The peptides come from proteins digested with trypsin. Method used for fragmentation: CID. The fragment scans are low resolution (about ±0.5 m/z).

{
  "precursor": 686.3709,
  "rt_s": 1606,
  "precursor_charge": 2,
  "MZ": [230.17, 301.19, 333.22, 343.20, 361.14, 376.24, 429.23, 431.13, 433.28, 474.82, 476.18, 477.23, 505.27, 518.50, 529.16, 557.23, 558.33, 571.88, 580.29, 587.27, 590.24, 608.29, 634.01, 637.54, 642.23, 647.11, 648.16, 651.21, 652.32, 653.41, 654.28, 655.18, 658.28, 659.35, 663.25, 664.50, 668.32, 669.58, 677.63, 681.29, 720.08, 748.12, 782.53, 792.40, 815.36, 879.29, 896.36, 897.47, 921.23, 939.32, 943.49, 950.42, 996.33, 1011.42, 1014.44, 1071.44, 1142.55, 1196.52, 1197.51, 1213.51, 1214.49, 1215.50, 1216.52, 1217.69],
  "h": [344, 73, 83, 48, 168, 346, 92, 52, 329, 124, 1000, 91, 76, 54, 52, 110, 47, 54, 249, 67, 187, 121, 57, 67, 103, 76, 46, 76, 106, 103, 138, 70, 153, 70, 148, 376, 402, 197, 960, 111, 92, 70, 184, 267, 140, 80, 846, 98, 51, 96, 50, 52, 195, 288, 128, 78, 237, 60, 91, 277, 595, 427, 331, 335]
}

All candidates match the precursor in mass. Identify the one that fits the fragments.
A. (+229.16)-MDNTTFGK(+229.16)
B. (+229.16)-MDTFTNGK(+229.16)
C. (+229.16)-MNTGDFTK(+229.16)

Option A: (+229.16)-MDNTTFGK(+229.16).

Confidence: confident, 99%
Explained peaks: {"333.22": "a1", "361.14": "b1", "376.24": "y1", "433.28": "y2", "476.18": "b2", "477.23": "b2 isotope", "580.29": "y3", "590.24": "b3", "677.63": "parent-H2O++", "681.29": "y4", "782.53": "y5", "792.40": "b5", "896.36": "y6", "897.47": "y6 isotope", "939.32": "b6", "996.33": "b7", "1011.42": "y7"}